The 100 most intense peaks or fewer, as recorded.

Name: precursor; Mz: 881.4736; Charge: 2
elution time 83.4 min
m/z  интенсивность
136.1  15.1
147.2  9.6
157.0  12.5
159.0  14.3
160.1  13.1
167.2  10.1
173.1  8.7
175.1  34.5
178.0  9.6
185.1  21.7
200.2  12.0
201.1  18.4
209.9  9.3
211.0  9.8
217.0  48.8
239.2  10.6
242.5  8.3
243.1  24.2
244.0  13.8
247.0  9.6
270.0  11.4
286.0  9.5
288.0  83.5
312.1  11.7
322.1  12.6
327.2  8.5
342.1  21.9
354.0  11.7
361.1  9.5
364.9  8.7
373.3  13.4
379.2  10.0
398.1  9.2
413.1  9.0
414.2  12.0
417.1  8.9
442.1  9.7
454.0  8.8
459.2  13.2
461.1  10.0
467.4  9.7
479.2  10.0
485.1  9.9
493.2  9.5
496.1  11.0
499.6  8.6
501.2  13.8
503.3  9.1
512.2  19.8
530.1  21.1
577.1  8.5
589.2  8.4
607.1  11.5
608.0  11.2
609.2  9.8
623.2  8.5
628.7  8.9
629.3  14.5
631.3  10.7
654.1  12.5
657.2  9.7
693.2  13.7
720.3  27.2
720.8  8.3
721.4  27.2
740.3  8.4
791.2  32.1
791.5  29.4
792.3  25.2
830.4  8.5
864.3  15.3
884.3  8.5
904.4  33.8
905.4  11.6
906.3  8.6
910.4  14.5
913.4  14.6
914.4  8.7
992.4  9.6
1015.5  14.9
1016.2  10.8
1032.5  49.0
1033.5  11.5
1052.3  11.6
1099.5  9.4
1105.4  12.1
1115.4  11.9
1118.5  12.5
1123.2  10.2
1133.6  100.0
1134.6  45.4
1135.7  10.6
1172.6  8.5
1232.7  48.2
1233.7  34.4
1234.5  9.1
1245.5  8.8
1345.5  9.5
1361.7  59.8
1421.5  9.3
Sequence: SEALEVTQLAIEVGFR (0.99)
Error: +1.0 ppm | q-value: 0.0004 | Neutral mass: 1760.933 Da | Order not fixed by the main ion series: S1-E2, I11-V13
Explained peaks:
mz,ion
175.1,y1
322.1,y2
379.2,y3
720.3,y6
791.2,y7
904.4,y8
1032.5,y9
1133.6,y10
1232.7,y11
1361.7,y12
217.0,b2
288.0,b3
530.1,b5
629.3,b6
157.0,y1-H2O
1015.5,y9-NH3
270.0,b3-H2O
512.2,b5-H2O
905.4,y8 13C
1033.5,y9 13C
1134.6,y10 13C
1233.7,y11 13C

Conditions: The digesting enzyme was trypsin. Dissociation method: HCD. MS2 resolution: low (0.5 m/z tolerance).